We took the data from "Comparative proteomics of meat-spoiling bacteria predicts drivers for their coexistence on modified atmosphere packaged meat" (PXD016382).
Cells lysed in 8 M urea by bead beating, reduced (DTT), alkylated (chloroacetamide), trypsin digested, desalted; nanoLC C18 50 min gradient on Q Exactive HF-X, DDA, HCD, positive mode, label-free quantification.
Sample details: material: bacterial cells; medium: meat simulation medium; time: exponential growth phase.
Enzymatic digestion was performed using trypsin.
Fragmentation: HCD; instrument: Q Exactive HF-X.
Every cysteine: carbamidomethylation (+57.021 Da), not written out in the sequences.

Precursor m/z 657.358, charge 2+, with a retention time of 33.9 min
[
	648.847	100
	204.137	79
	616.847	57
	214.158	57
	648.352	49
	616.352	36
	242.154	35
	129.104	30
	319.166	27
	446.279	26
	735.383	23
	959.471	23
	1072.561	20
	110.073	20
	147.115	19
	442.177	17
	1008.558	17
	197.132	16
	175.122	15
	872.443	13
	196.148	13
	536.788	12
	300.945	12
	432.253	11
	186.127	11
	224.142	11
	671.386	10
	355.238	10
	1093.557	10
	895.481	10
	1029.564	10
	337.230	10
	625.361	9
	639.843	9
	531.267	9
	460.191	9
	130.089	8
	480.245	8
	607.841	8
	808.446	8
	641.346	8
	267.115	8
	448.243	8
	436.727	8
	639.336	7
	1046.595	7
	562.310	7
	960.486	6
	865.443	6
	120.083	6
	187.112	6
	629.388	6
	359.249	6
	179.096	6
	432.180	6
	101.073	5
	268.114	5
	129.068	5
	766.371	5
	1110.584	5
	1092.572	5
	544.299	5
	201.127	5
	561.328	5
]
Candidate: QILSHGM[Oxidation]VLDGK
Match probability: 99%
Calculated monoisotopic mass: 1312.6809 Da
Cleavages seen: 8 of 11
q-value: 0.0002
Protein: Isoleucine--tRNA ligase (ileS, A0A1D2JR27)
Position in protein: 579-590
Organism: Brochothrix thermosphacta
Residues the ladder does not order: Q1-I2, G6-V8
Assigned peaks: 648.847: prec-NH3²⁺, 204.137: y2, 214.158: a2, 648.352: prec-H2O²⁺, 242.154: b2, 129.104: y1-H2O, 319.166: y3, 735.383: y7, 959.471: y9, 1072.561: y10, 110.073: imm(H), 147.115: y1, 1008.558: y10-CH4SO, 872.443: y8, 536.788: y10²⁺, 432.253: y4, 186.127: y2-H2O, 224.142: b2-H2O, 671.386: y7-CH4SO, 355.238: b3, 1093.557: b10-NH3, 895.481: y9-CH4SO, 337.230: b3-H2O, 625.361: prec-CH4SO²⁺, 130.089: y1-NH3, 480.245: y9²⁺, 808.446: y8-CH4SO, 448.243: y9-CH4SO²⁺, 436.727: y8²⁺, 562.310: b5-NH3, 865.443: b8-NH3, 187.112: y2-NH3, 101.073: a1, 766.371: b7-NH3, 1110.584: b10, 1092.572: b10-H2O, 201.127: LS internal, 561.328: b5-H2O